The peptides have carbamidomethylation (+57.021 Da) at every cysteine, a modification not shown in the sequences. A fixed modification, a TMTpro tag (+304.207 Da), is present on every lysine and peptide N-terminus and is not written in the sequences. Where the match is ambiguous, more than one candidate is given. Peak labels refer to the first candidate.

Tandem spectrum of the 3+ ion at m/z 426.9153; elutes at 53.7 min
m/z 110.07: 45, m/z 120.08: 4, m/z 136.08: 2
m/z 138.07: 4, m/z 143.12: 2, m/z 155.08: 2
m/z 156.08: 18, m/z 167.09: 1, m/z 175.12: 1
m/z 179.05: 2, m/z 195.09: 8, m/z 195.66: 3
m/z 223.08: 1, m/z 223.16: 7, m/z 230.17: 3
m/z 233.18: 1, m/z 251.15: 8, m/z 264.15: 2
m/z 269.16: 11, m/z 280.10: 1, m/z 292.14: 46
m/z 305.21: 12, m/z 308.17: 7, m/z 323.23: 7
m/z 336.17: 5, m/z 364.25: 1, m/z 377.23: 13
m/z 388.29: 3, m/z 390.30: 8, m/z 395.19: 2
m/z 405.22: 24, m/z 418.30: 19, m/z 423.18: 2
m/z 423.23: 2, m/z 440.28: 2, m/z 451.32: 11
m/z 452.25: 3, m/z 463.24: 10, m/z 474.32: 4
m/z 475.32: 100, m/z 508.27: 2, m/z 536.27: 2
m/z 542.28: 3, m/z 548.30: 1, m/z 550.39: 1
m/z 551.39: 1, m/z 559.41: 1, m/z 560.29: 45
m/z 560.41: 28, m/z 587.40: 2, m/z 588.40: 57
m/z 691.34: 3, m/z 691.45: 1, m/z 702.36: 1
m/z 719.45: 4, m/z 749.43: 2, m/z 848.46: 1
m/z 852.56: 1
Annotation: 110.07 Imm-H, 138.07 y1-H2O, 155.08 PG internal, 156.08 y1, 167.09 GH-CO internal, 195.09 GH internal, 251.15 y2-H2O, 269.16 y2, 292.14 PGH internal, 305.21 cleaved tag, 308.17 GHI internal, 390.30 a1, 405.22 PGHI internal, 418.30 b1, 423.18 MPGH internal, 463.24 y4, 475.32 b2, 560.29 y5, 560.41 a3, 588.40 b3, 691.34 y6, 691.45 a4, 719.45 b4
Best candidate: IGIMPGHIH
Reliability: near certain, 99%
Elemental formula: C52[13C]7H96N14[15N]2O13S; Precursor mass error: +0.1 ppm; Intensity explained: 82%; Bond coverage: 7 of 8; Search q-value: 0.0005; From protein: Succinate--CoA ligase [ADP/GDP-forming] subunit alpha, mitochondrial (Suclg1, P13086); Residues: 183-191; Termini: one end was not made by the enzyme; Order not shown by the fragments: G6-H7

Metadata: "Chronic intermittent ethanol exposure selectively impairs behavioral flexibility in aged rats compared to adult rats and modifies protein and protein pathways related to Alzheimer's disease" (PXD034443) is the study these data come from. Origin (species): Rattus norvegicus. Sample details: material: hippocampus; time: young adult (8 weeks old at start); tmt mix: ethanol gavage and water gavage rats; fraction: 11. The sample was digested using trypsin. Acquisition was done on Q Exactive HF.